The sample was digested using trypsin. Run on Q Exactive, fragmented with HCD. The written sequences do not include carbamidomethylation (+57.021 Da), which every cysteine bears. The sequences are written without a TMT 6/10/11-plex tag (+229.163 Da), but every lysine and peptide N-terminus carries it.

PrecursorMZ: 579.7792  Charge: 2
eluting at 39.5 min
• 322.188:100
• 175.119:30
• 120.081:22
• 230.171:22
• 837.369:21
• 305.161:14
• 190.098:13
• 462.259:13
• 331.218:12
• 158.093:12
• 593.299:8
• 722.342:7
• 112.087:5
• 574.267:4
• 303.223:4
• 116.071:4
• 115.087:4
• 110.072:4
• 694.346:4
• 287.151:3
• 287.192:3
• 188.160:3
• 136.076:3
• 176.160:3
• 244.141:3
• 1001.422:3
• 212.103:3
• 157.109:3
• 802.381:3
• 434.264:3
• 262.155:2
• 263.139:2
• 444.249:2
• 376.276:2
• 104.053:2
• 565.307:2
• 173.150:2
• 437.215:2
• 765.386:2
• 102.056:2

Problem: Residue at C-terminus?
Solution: The residue is arginine (R).

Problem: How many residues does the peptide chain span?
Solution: A total of 7 residues.

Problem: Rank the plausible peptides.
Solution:
* TMMEDFR [firm, 99%]

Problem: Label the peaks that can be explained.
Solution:
ion	m/z
imm(E)	102.056
imm(M)	104.053
imm(R-NH3)	112.087
imm(F)	120.081
y1-H2O	157.109
y1-NH3	158.093
y1	175.119
tag ion	230.171
a1	303.223
y2-NH3	305.161
y2	322.188
b1	331.218
a2	434.264
y3	437.215
b2-H2O	444.249
b2	462.259
a3	565.307
b3	593.299
a4	694.346
b4	722.342
b5	837.369

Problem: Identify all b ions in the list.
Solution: b1, b2, b3, b4 and b5.

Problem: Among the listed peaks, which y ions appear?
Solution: y1, y2 and y3.